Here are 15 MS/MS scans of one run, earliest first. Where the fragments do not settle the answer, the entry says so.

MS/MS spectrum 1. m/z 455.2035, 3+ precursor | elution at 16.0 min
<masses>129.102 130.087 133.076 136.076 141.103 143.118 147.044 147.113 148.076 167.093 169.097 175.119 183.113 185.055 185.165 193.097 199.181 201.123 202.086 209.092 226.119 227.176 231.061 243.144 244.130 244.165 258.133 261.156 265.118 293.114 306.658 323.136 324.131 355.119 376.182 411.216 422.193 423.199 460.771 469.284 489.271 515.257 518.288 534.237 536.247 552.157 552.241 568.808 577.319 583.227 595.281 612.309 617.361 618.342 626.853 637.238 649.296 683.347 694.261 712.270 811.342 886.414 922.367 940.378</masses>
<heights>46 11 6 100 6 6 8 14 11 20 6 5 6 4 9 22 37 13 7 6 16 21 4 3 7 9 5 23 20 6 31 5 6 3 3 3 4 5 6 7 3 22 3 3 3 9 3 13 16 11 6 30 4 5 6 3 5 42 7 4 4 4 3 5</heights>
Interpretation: YEVEH(+57.02)C(+57.02)LDNK (moderate, 70%)
Interpreted peaks: 136.076 is imm. Y | 129.102 is y1-H2O | 261.156 is y2 | 265.118 is a2 | 147.113 is y1 | 583.227 is VEH(+57.02)C(+57.02) internal | 130.087 is y1-NH3 | 244.130 is y2-NH3 | 293.114 is b2 | 423.199 is VEH(+57.02) internal | 649.296 is y5 | 422.193 is y6^2 | 536.247 is y8^2 | 489.271 is y4 | 552.241 is EVEH(+57.02) internal | 376.182 is y3 | 243.144 is y2-H2O

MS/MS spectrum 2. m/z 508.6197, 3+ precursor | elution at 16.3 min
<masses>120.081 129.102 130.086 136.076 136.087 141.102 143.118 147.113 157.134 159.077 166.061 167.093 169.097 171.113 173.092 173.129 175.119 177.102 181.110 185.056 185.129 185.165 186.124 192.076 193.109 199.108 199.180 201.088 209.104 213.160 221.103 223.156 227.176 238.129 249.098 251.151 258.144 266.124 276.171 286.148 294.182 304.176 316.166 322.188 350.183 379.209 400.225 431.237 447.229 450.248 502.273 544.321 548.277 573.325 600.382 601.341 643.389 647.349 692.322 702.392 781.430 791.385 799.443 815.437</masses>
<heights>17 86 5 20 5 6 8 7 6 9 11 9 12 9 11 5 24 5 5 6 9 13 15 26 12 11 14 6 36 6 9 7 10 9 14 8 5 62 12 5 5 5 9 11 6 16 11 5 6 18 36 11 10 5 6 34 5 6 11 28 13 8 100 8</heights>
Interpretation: (+57.02)-AHIAFKPTVAQQR (low, 40%); or AH(+57.02)IAFKPTVAQQR (very low, 35%)
The fragments leave the site open.
Interpreted peaks (best match): 799.443 is y7 | 266.124 is b2 | 502.273 is y4 | 601.341 is y5 | 702.392 is y6 | 175.119 is y1 | 450.248 is b4 | 120.081 is imm. F | 379.209 is b3 | 781.430 is y7-H2O | 276.171 is FK internal | 400.225 is y7^2 | 199.108 is PT internal | 322.188 is HIA internal | 238.129 is a2 | 185.129 is IA internal | 171.113 is VA internal | 143.118 is VA-CO internal | 251.151 is HI internal | 223.156 is HI-CO internal | 157.134 is IA-CO internal | 286.148 is y2-NH3 | 431.237 is y3 | 573.325 is y10^2

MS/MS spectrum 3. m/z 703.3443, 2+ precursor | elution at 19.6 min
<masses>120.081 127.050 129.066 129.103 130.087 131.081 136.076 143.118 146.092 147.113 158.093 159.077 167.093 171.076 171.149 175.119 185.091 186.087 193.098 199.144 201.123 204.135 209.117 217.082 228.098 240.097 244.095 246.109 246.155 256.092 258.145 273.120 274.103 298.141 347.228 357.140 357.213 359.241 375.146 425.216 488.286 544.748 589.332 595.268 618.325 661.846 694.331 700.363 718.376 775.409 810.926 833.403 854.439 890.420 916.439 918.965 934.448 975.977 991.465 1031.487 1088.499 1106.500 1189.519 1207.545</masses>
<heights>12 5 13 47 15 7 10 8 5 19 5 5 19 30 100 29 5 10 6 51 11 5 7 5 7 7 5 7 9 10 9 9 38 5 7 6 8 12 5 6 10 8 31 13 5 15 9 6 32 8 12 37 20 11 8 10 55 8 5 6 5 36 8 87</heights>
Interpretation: VVTD(+57.02)TDETELAR (moderate, 75%)
Interpreted peaks: 171.149 is a2 | 1207.545 is y10 | 934.448 is y8 | 199.144 is b2 | 274.103 is TD(+57.02) internal | 833.403 is y7 | 1106.500 is y9 | 718.376 is y6 | 589.332 is y5 | 175.119 is y1 | 595.268 is y10-H2O^2 | 359.241 is y3 | 201.123 is VT internal | 488.286 is y4 | 256.092 is TD(+57.02)-H2O internal | 246.155 is y2 | 544.748 is y9-H2O^2 | 916.439 is y8-H2O | 246.109 is TD(+57.02)-CO internal | 700.363 is y6-H2O | 158.093 is y1-NH3 | 217.082 is TD internal | 1088.499 is y9-H2O

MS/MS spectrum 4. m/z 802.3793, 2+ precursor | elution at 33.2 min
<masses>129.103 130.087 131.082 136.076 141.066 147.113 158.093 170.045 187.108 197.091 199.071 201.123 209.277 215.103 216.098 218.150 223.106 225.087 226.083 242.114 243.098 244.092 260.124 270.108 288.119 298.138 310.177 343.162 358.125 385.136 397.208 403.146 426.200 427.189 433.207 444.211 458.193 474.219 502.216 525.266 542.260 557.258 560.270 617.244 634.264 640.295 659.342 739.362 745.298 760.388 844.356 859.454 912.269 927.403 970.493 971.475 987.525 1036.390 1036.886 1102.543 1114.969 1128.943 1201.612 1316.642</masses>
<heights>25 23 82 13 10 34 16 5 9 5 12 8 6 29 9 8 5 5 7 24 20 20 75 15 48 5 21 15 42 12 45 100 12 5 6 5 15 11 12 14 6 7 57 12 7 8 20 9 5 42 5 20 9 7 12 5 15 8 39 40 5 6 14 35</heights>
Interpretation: TE(+57.02)DVDQVTVYSYK (very low, 35%); or (+57.02)-TEDVDQVTVYSYK (very low, 35%)
The fragments leave the site open.
Interpreted peaks (best match): 403.146 is b3 | 260.124 is a2 | 560.270 is y4 | 288.119 is b2 | 397.208 is y3 | 760.388 is y6 | 1102.543 is y9 | 1316.642 is y11 | 147.113 is y1 | 215.103 is DV internal | 129.103 is y1-H2O | 130.087 is y1-NH3 | 310.177 is y2 | 859.454 is y7 | 244.092 is DQ internal | 659.342 is y5 | 270.108 is b2-H2O | 343.162 is VDQ internal | 987.525 is y8 | 1201.612 is y10 | 136.076 is imm. Y | 502.216 is b4 | 617.244 is b5 | 385.136 is b3-H2O | 970.493 is y8-NH3 | 474.219 is a4 | 216.098 is DQ-CO internal | 187.108 is DV-CO internal | 201.123 is VT internal | 927.403 is b8-H2O | 542.260 is y4-H2O | 745.298 is b6 | 444.211 is DQVT internal | 844.356 is b7

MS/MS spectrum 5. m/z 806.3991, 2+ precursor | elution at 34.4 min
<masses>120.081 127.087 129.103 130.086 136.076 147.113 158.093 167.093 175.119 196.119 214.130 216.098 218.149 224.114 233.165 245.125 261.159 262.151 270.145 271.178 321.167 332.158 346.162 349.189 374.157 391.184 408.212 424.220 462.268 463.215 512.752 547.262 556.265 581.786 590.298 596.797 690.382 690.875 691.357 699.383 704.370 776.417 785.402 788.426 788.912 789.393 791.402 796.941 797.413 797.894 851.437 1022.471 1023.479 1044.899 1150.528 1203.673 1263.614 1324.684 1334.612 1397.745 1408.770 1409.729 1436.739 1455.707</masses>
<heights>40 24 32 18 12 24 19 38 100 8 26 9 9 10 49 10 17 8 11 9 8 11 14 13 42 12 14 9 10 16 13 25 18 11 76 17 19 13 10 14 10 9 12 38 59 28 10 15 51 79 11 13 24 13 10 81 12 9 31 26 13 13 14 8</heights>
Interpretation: FLGDRD(+57.02)FNQLSSR (moderate, 75%)
Interpreted peaks: 175.119 is y1 | 590.298 is y9^2 | 233.165 is a2 | 120.081 is imm. F | 1334.612 is y11-NH3 | 1023.479 is y8 | 158.093 is y1-NH3 | 261.159 is b2 | 1022.471 is b8 | 1263.614 is b10 | 581.786 is y9-NH3^2 | 332.158 is y3-NH3 | 851.437 is y7 | 245.125 is y2-NH3 | 462.268 is y4 | 704.370 is y6 | 1150.528 is b9 | 262.151 is y2

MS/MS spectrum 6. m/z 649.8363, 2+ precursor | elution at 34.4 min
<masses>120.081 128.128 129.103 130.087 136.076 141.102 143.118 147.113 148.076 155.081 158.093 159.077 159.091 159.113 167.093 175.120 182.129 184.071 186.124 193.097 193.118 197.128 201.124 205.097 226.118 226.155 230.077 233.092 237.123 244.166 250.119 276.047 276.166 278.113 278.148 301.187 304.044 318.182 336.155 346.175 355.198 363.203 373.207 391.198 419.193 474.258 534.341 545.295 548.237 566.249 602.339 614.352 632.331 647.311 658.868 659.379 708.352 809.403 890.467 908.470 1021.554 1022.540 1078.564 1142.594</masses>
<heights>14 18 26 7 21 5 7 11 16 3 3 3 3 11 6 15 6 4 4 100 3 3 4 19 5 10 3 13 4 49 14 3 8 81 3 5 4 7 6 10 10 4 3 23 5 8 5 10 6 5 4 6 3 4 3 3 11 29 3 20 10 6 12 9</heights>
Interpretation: (+57.02)-YGLVTYATEPK (moderate, 70%)
Interpreted peaks: 193.097 is a1 | 278.113 is b2 | 244.166 is y2 | 809.403 is y7 | 129.103 is y1-H2O | 391.198 is b3 | 136.076 is imm. Y | 908.470 is y8 | 250.119 is a2 | 147.113 is y1 | 708.352 is y6 | 226.155 is y2-H2O | 355.198 is y3-H2O | 545.295 is y5 | 1021.554 is y9 | 474.258 is y4 | 130.087 is y1-NH3 | 336.155 is TYA internal | 363.203 is a3 | 201.124 is VT internal | 373.207 is y3 | 890.467 is y8-H2O

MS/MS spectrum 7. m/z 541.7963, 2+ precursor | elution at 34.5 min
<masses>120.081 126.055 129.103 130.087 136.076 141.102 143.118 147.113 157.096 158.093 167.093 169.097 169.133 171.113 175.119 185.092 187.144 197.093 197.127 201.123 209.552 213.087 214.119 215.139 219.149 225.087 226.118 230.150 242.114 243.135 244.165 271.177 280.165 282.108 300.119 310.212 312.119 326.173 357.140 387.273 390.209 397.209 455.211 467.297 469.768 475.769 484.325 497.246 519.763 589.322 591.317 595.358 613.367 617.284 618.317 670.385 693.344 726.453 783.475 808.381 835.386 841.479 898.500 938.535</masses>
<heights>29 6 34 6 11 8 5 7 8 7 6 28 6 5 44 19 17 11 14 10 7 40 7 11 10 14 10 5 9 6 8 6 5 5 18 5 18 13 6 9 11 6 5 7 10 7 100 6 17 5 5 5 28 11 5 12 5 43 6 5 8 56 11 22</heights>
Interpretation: unknown

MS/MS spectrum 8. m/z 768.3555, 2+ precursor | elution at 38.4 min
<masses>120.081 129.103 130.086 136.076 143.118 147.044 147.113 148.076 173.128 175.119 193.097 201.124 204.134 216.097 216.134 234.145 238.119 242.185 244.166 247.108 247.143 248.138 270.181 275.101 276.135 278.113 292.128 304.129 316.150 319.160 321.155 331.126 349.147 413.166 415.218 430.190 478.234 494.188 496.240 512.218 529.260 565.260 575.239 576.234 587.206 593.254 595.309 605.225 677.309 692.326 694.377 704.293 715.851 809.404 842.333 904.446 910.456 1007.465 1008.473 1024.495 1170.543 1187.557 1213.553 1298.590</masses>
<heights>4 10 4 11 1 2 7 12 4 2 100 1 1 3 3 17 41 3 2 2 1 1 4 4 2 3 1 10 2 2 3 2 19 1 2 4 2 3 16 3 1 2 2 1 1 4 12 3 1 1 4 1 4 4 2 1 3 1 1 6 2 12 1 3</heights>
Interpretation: (+57.02)-YQYNTDVVFDSK (moderate, 75%)
Interpreted peaks: 193.097 is a1 | 349.147 is b2 | 234.145 is y2 | 496.240 is y4 | 595.309 is y5 | 136.076 is imm. Y | 129.103 is y1-H2O | 147.113 is y1 | 1024.495 is y9 | 694.377 is y6 | 120.081 is imm. F | 430.190 is NTDV internal | 130.086 is y1-NH3 | 809.404 is y7 | 494.188 is YNTD internal | 321.155 is a2 | 910.456 is y8 | 216.097 is NT internal | 512.218 is b3 | 216.134 is y2-H2O | 278.113 is YN internal | 1298.590 is y11-NH3 | 331.126 is NTD internal | 316.150 is TDV internal | 478.234 is y4-H2O | 415.218 is TDVV internal | 842.333 is b6 | 292.128 is QY internal | 247.143 is VF internal | 1008.473 is y9-NH3 isotope | 1007.465 is y9-NH3

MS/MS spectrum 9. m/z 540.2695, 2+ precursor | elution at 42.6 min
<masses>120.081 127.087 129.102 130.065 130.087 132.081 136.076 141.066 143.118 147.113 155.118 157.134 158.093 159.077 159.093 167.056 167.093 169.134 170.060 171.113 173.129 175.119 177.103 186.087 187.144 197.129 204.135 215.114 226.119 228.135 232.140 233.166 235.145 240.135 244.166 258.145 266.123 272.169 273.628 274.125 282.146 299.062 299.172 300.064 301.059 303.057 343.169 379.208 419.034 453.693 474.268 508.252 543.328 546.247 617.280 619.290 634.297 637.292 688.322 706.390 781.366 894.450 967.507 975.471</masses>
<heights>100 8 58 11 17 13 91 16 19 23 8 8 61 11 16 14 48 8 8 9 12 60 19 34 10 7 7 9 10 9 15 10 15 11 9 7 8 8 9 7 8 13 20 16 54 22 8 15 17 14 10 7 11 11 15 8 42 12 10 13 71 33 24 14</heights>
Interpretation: NALFC(+57.02)LE(+57.02)R (moderate, 70%)
Interpreted peaks: 120.081 is imm. F | 781.366 is y5 | 158.093 is a2 | 175.119 is y1 | 634.297 is y4 | 186.087 is b2 | 894.450 is y6 | 299.172 is b3 | 474.268 is y3 | 282.146 is b3-NH3 | 343.169 is y2-H2O

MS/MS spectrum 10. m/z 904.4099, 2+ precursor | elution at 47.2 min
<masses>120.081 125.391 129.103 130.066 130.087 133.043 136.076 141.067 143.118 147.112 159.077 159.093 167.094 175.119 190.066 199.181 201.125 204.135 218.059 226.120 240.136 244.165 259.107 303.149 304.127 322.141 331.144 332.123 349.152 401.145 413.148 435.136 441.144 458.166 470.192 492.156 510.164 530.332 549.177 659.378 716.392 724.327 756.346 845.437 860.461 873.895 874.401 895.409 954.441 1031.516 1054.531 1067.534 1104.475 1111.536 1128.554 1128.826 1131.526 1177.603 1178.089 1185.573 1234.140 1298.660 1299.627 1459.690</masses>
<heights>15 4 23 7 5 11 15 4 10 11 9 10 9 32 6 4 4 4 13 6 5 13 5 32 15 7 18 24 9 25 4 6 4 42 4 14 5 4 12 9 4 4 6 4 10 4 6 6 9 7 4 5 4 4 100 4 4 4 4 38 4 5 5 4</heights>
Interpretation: E(+57.02)YC(+57.02)GIPGEADEELLR (moderate, 65%); or (+57.02)-EYC(+57.02)GIPGEADEELLR (very low, 10%)
The fragments leave the site open.
Interpreted peaks (best match): 1128.554 is y10 | 175.119 is y1 | 332.123 is b2-H2O | 331.144 is C(+57.02)GI internal | 136.076 is imm. Y | 492.156 is b3-H2O | 549.177 is b4-H2O | 133.043 is imm. C(cam) | 659.378 is y5 | 159.077 is a1 | 322.141 is a2 | 895.409 is prec-H2O^2 | 1298.660 is y12 | 510.164 is b3 | 845.437 is y7 | 530.332 is y4 | 470.192 is PGEAD internal | 1111.536 is y10-NH3

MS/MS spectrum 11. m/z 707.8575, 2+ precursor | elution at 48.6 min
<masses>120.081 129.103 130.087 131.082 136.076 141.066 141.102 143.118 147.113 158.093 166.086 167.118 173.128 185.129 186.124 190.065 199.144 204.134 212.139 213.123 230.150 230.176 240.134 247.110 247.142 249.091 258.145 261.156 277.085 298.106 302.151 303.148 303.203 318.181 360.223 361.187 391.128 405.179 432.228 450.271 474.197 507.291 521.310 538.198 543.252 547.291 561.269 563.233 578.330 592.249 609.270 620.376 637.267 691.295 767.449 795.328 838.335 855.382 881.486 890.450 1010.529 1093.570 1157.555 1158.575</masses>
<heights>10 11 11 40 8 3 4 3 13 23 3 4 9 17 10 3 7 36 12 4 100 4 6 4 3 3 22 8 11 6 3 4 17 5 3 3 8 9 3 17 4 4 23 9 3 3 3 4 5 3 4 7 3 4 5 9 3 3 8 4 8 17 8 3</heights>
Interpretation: (+57.02)-TVM(+15.99)ENFVAFVGK (moderate, 75%)
Interpreted peaks: 230.150 is a2 | 131.082 is a1 | 204.134 is y2 | 521.310 is y5 | 258.145 is b2 | 1093.570 is y10-CH4SO | 450.271 is y4 | 303.203 is y3 | 147.113 is y1 | 277.085 is M(+15.99)E internal | 130.087 is y1-NH3 | 129.103 is y1-H2O | 186.124 is y2-H2O | 120.081 is imm. F | 538.198 is M(+15.99)ENF internal | 405.179 is b3 | 795.328 is b6 | 1157.555 is y10 | 391.128 is M(+15.99)EN internal | 1010.529 is y9 | 881.486 is y8 | 620.376 is y6 | 240.134 is b2-H2O | 767.449 is y7 | 318.181 is FVA internal | 247.110 is VM(+15.99) internal | 361.187 is NFV internal | 249.091 is M(+15.99)E-CO internal | 247.142 is FV internal

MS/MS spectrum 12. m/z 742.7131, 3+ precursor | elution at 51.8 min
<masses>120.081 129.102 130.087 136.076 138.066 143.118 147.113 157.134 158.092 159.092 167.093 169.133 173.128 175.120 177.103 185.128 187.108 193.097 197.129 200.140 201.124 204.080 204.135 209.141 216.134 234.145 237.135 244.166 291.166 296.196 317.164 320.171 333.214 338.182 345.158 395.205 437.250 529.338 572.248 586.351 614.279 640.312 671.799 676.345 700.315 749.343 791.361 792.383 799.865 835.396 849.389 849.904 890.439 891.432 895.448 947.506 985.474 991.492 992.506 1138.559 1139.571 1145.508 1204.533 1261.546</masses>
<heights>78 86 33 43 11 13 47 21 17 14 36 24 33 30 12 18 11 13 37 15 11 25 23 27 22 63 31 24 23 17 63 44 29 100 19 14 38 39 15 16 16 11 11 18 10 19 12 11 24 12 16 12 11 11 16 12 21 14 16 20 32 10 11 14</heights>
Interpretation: unidentified

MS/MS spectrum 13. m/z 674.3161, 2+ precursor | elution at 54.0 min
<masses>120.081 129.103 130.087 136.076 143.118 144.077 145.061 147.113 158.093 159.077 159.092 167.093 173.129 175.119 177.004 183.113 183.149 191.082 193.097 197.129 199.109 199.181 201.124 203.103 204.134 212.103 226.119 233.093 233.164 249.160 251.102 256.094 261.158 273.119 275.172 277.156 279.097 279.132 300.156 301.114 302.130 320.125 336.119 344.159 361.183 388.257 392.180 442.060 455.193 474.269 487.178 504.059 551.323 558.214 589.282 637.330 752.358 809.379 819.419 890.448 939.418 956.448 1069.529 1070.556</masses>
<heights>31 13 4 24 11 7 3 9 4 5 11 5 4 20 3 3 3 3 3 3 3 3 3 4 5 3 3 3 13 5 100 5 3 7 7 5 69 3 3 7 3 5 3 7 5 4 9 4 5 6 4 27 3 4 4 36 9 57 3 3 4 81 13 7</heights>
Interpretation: DYIFGDYIE(+57.02)R (high, 90%)
Modifications: carbamidomethylation on E9
Matched intensity: 71%
Bond coverage: 8 of 9
Interpreted peaks: 251.102 is a2 | 956.448 is y7 | 279.097 is b2 | 809.379 is y6 | 637.330 is y4 | 120.081 is imm. F | 136.076 is imm. Y | 175.119 is y1 | 1069.529 is y8 | 233.164 is IF-CO internal | 392.180 is b3 | 752.358 is y5 | 344.159 is y2-NH3 | 474.269 is y3 | 320.125 is FGD internal | 249.160 is YI-CO internal | 361.183 is y2 | 277.156 is YI internal | 939.418 is y7-NH3 | 158.093 is y1-NH3 | 336.119 is GDY internal | 300.156 is IE(+57.02) internal | 261.158 is IF internal

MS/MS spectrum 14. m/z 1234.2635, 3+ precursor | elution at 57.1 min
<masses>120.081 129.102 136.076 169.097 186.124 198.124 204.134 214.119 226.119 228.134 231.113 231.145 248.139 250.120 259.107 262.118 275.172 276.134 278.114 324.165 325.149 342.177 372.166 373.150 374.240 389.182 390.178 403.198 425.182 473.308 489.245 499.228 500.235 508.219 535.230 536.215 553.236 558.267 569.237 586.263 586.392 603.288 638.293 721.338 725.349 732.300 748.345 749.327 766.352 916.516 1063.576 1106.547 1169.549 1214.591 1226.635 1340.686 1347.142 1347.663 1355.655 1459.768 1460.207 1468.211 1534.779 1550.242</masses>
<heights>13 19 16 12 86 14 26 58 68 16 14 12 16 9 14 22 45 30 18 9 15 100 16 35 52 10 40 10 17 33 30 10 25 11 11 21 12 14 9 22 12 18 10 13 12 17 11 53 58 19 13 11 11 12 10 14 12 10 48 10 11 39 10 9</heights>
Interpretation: NVQFNYPQPSVTDVTQNSFH(+57.02)NYFGGSEIVVAGK (low, 60%); or NVQFNYPQPSVTD(+57.02)VTQNSFHNYFGGSEIVVAGK (very low, 10%)
The fragments leave the site open.
Interpreted peaks (best match): 342.177 is b3 | 186.124 is a2 | 226.119 is PQ internal | 766.352 is b6 | 214.119 is b2 | 749.327 is b6-NH3 | 374.240 is y4 | 1355.655 is y25^2 | 275.172 is y3 | 390.178 is QFN internal | 1468.211 is y27^2 | 473.308 is y5 | 276.134 is QF internal | 489.245 is b4 | 204.134 is y2 | 500.235 is PSVTD internal | 586.263 is b5-NH3 | 262.118 is FN internal | 916.516 is y10 | 129.102 is y1-H2O | 278.114 is NY internal | 603.288 is b5 | 425.182 is FNY internal | 136.076 is imm. Y | 228.134 is VQ internal | 248.139 is QF-CO internal | 325.149 is b3-NH3 | 1340.686 is y13 | 198.124 is PQ-CO internal | 120.081 is imm. F | 1063.576 is y11 | 1347.142 is y25-NH3^2 | 586.392 is y6 | 748.345 is b6-H2O | 1226.635 is y12 | 389.182 is YPQ internal | 324.165 is b3-H2O | 250.120 is NY-CO internal

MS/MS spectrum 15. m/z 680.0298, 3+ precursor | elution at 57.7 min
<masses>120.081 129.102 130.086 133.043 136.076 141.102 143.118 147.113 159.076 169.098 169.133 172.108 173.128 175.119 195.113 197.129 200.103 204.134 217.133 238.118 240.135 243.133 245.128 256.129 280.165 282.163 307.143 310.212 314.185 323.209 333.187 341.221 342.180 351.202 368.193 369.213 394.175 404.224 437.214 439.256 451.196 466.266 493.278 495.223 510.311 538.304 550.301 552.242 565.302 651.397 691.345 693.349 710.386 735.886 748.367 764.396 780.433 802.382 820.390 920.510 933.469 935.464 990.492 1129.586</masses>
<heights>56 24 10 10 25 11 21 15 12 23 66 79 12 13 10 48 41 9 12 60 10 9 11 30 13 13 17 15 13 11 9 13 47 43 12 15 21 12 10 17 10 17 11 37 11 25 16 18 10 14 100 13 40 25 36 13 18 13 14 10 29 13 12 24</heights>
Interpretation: (+57.02)-AAPASIPPFPVLEPVTSC(+57.02)K (moderate, 70%)
Interpreted peaks: 691.345 is y6 | 172.108 is a2 | 238.118 is PAS-H2O internal | 120.081 is imm. F | 342.180 is PPF internal | 200.103 is b2 | 495.223 is y4 | 256.129 is PAS internal | 933.469 is y8 | 735.886 is y13^2 | 538.304 is PPFPV internal | 129.102 is y1-H2O | 1129.586 is y10 | 394.175 is y3 | 307.143 is y2 | 466.266 is PASIP internal | 439.256 is PVLE internal | 550.301 is b6-H2O | 310.212 is PVL internal | 369.213 is PASI internal | 147.113 is y1 | 820.390 is y7 | 802.382 is y7-H2O | 368.193 is b4 | 437.214 is b5-H2O | 565.302 is y10^2 | 240.135 is APA internal | 130.086 is y1-NH3 | 133.043 is imm. C(cam)

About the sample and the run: Cleaved with trypsin. Acquisition: HCD on Q Exactive HF.